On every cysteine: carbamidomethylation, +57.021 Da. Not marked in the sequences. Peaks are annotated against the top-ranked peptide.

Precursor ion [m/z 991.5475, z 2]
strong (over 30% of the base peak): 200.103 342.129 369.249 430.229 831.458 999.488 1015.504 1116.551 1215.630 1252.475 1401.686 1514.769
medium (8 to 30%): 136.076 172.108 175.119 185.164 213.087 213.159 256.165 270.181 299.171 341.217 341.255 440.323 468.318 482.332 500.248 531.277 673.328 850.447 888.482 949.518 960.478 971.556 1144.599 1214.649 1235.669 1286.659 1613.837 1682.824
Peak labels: 175.119 (y1), 185.164 (a2), 213.159 (b2), 256.165 (int VGV), 270.181 (b3), 341.255 (a4), 369.249 (b4), 440.323 (a5), 468.318 (b5), 1015.504 (y9), 1116.551 (y10), 1215.630 (y11), 1286.659 (y12), 1401.686 (y13), 1514.769 (y14), 1613.837 (y15)
Possible sequences:
* LVGVVLN(deam)AVTPGEVESLER	0.99
Chemical formula: C87H148N22O30
Neutral mass: 1981.080 Da

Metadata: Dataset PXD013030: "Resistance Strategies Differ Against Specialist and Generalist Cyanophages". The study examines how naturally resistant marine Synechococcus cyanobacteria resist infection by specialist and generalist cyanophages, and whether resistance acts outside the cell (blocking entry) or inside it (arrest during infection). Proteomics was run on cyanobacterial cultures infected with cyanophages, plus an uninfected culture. Protease used: trypsin. The instrument in this experiment was Q Exactive; ions were fragmented by HCD.